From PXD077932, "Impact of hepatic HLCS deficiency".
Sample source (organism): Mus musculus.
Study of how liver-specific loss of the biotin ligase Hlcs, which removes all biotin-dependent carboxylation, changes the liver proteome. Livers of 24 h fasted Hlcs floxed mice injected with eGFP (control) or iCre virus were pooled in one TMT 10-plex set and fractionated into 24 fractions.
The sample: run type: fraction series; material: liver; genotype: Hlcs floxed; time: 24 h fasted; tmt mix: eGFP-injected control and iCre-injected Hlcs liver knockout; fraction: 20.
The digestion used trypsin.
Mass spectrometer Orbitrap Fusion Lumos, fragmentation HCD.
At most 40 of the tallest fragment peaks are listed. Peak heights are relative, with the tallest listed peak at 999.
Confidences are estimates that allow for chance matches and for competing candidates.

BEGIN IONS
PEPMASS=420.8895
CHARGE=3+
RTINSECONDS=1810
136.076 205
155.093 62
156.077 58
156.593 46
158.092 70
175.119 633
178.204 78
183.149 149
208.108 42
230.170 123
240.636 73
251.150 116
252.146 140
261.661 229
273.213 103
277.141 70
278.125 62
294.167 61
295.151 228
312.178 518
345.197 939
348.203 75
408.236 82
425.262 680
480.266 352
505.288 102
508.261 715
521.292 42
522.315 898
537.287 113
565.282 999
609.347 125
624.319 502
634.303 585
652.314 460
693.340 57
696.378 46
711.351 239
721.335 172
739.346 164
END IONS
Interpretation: (+229.16)-DYGSSPLHR, probability 0.99
PTMs: a TMT 6/10/11-plex tag on the N-terminus
Calculated mass: 1259.6461 Da
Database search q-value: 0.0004
Protein: Polypyrimidine tract-binding protein 1 (Ptbp1, P17225)
Precursor neutral mass: 1259.647 Da
Fragment matches:
136.076 → immonium Y
156.593 → y2++
158.092 → y1-NH3
175.119 → y1
230.170 → tag ion
251.150 → LH internal
261.661 → y4++
294.167 → y2-H2O
295.151 → y2-NH3
312.178 → y2
345.197 → b1
348.203 → PLH internal
408.236 → y3-NH3
425.262 → y3
480.266 → a2
505.288 → y4-NH3
508.261 → b2
522.315 → y4
537.287 → a3
565.282 → b3
609.347 → y5
624.319 → a4
634.303 → b4-H2O
652.314 → b4
696.378 → y6
711.351 → a5
721.335 → b5-H2O
739.346 → b5